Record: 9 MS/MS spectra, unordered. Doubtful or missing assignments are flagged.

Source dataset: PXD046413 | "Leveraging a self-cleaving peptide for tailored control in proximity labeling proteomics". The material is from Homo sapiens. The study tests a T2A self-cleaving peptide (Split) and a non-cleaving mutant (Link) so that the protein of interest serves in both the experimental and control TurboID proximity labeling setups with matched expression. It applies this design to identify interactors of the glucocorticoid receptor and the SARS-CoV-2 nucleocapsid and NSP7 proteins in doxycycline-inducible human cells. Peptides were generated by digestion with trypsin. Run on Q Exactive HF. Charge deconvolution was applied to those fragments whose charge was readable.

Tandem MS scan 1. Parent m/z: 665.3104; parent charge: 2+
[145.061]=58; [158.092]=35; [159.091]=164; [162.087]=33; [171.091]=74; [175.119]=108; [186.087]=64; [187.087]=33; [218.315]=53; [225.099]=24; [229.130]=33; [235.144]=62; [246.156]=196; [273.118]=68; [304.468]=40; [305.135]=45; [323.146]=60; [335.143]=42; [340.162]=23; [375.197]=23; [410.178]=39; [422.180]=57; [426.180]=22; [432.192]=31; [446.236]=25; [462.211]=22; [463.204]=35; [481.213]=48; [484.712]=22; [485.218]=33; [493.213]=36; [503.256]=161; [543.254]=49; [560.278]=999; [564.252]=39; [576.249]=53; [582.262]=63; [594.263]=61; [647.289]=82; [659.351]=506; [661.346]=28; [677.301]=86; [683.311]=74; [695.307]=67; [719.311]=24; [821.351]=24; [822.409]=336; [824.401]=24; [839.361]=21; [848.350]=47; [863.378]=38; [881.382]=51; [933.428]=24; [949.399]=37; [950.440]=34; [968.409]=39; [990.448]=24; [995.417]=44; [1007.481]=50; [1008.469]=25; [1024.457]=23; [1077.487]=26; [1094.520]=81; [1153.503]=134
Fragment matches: 175.119 = y1 +R, 246.156 = y2 +A, 446.236 = y4 +EA, 503.256 = y5 +G, 560.278 = y6 +G, 186.087 = b2 +QG, 229.130 = y2-NH3, 543.254 = y6-NH3, 564.252 = y11-NH3^2+, 995.417 = b10-H2O, 158.092 = a2
Top candidate: QGPDSERGGEAAR
Probability: 99%
Theoretical neutral mass: 1328.6069 Da; Bonds covered: 6 of 12; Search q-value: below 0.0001; Order taken from the database: Q1-G2, P3-R7, E10-A11

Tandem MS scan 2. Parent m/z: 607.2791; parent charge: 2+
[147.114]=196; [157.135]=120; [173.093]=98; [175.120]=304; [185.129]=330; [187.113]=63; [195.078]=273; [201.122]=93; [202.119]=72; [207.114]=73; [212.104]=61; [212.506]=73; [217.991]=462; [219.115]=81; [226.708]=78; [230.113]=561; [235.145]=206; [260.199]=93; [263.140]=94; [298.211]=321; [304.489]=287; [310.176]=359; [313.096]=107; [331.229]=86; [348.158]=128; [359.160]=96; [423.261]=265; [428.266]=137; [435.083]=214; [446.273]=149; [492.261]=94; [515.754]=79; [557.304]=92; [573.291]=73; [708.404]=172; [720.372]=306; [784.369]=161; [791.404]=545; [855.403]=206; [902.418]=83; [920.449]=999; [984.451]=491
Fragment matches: 175.120 = y1 +R, 492.261 = y4 +M(+15.99)AV, 784.369 = y6 +YE, 855.403 = y7 +A, 984.451 = y8 +E, 230.113 = b2 +TQ, 359.160 = b3 +E, 428.266 = y4-CH4SO, 557.304 = y5-CH4SO, 720.372 = y6-CH4SO, 791.404 = y7-CH4SO, 920.449 = y8-CH4SO, 212.104 = b2-H2O, 202.119 = a2
Top candidate: TQEAYEM(+15.99)AVR
Probability: 99%
Theoretical neutral mass: 1212.5445 Da; Bonds covered: 5 of 9; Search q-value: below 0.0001; Order taken from the database: T1-Q2, Y5-E6, M7-V9

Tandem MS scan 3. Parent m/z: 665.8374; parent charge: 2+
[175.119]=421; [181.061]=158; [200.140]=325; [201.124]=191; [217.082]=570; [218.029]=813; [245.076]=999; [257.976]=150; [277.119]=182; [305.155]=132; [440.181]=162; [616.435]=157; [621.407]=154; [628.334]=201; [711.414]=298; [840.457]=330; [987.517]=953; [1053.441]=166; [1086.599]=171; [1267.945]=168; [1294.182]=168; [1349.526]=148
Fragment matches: 175.119 = y1 +R, 711.414 = y5, 840.457 = y6 +E, 987.517 = y7 +F, 1086.599 = y8 +V, 245.076 = b2 +DE, 305.155 = y2-NH3, 217.082 = a2, 277.119 = internal FE, 440.181 = internal FEY
Top candidate: DEVFEYIIFR
Probability: 99%
Theoretical neutral mass: 1329.6605 Da; Bonds covered: 5 of 9; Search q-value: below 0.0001; Order taken from the database: D1-E2, Y6-F9

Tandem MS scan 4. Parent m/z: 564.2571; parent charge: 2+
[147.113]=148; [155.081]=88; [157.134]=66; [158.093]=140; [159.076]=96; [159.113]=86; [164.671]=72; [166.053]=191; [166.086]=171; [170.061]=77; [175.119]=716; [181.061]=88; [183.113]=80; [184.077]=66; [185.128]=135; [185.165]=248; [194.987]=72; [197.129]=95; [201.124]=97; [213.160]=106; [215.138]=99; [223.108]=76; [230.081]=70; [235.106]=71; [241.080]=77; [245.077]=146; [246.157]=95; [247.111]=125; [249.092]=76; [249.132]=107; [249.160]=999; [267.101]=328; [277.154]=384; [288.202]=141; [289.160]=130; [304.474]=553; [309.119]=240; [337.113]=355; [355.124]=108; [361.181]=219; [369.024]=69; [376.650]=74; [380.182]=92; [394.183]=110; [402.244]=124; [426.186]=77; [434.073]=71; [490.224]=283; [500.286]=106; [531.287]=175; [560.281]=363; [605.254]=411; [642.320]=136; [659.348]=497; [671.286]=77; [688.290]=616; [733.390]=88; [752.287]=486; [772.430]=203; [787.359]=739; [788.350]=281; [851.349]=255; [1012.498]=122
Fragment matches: 175.119 = y1 +R, 361.181 = y3 +AD, 490.224 = y4 +E, 605.254 = y5 +D, 752.287 = y6 +M(+15.99), 376.650 = y6^2+, 851.349 = y7 +V, 426.186 = y7^2+, 277.154 = b2 +YL, 158.093 = y1-NH3, 688.290 = y6-CH4SO, 787.359 = y7-CH4SO, 394.183 = y7-CH4SO^2+, 249.160 = a2
Top candidate: YLVM(+15.99)DEADR
Probability: 99%
Theoretical neutral mass: 1126.4965 Da; Bonds covered: 6 of 8; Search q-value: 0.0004; Order taken from the database: Y1-L2, A7-D8

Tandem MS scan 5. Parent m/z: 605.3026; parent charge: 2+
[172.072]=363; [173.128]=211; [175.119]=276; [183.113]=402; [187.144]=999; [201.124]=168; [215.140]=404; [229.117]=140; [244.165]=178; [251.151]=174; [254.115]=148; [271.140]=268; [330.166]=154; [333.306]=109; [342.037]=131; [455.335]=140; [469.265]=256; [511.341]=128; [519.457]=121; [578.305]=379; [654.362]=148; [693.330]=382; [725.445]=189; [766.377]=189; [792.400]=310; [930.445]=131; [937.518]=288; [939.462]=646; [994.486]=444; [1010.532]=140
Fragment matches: 175.119 = y1 +R, 578.305 = y5, 693.330 = y6 +D, 792.400 = y7 +V, 939.462 = y8 +F, 172.072 = b2 +NG, 271.140 = b3 +V, 254.115 = b3-NH3
Top candidate: NGVFVDGAFQR
Probability: 99%
Theoretical neutral mass: 1208.5938 Da; Bonds covered: 6 of 10; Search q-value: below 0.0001; Order taken from the database: N1-G2, G7-Q10

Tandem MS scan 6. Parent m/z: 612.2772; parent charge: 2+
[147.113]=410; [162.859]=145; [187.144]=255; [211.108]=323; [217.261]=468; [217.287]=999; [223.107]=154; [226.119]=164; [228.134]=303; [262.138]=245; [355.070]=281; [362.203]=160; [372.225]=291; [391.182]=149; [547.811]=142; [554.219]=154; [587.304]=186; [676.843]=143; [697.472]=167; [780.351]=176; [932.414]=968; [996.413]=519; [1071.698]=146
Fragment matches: 147.113 = y1 +K, 262.138 = y2 +D, 391.182 = y3 +E, 780.351 = y6 +EM(+15.99)L, 996.413 = y8 +SE, 228.134 = b2 +VQ, 587.304 = y5-CH4SO, 932.414 = y8-CH4SO, 554.219 = y9-NH3^2+, 211.108 = b2-NH3
Top candidate: VQSEEM(+15.99)LEDK
Probability: 99%
Theoretical neutral mass: 1222.5387 Da; Bonds covered: 5 of 9; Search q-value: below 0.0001; Order taken from the database: V1-Q2, S3-E4, E5-L7

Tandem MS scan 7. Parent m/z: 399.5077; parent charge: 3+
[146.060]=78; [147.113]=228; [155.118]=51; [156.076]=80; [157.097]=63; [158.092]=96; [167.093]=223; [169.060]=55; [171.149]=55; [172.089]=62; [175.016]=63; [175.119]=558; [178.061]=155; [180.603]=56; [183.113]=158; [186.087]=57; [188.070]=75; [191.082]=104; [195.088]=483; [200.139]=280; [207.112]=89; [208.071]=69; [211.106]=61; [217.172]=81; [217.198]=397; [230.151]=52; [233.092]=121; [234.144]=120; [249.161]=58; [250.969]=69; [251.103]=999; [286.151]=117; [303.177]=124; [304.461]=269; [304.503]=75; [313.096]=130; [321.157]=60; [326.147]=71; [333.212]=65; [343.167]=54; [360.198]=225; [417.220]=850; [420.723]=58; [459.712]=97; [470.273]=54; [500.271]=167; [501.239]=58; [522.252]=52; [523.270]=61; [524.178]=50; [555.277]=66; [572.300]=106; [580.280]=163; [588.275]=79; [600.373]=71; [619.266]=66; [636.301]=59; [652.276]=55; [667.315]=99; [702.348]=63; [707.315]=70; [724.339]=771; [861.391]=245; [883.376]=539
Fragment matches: 175.119 = y1 +R, 303.177 = y2 +Q, 360.198 = y3 +G, 180.603 = y3^2+, 417.220 = y4 +G, 580.280 = y5 +Y, 667.315 = y6 +S, 724.339 = y7 +G, 861.391 = y8 +H, 459.712 = y9^2+ +G, 158.092 = y1-NH3, 286.151 = y2-NH3, 172.089 = y3-NH3^2+, 707.315 = y7-NH3, 251.103 = a2, 167.093 = internal GH-CO, 186.087 = internal GQ, 195.088 = internal GH
Top candidate: DYGHGSYGGQR
Probability: 99%
Theoretical neutral mass: 1195.5006 Da; Bonds covered: 9 of 10; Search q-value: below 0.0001; Order taken from the database: D1-Y2

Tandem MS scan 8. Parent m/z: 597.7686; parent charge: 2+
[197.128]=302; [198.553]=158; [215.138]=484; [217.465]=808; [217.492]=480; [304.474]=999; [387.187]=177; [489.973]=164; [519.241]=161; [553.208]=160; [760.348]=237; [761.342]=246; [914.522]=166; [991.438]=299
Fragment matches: 519.241 = y4, 215.138 = b2 +LT, 197.128 = b2-H2O
Top candidate: LTQDMSQDEK
Probability: 60%

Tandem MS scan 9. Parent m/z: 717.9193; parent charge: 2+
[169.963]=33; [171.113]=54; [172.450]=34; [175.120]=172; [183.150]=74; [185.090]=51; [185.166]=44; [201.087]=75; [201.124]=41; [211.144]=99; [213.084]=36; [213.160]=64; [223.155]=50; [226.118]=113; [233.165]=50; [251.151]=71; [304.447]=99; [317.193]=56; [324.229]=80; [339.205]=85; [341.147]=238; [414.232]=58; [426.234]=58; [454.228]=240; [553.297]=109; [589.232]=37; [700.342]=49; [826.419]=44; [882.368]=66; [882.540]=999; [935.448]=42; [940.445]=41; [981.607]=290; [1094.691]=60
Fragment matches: 175.120 = y1 +R, 317.193 = y3 +AA, 882.540 = y8, 981.607 = y9 +V, 1094.691 = y10 +L, 213.084 = b2 +DP, 341.147 = b3 +Q, 454.228 = b4 +L, 553.297 = b5 +V, 185.090 = a2, 426.234 = a4, 183.150 = internal PI-CO, 185.166 = internal LV-CO, 201.087 = internal EA, 211.144 = internal PI, 213.160 = internal LV, 226.118 = internal PQ, 324.229 = internal PIL, 339.205 = internal PQL
Top candidate: DPQLVPILIEAAR
Probability: 99%
Theoretical neutral mass: 1433.8242 Da; Bonds covered: 6 of 12; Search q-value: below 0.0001; Order taken from the database: D1-P2, P6-E10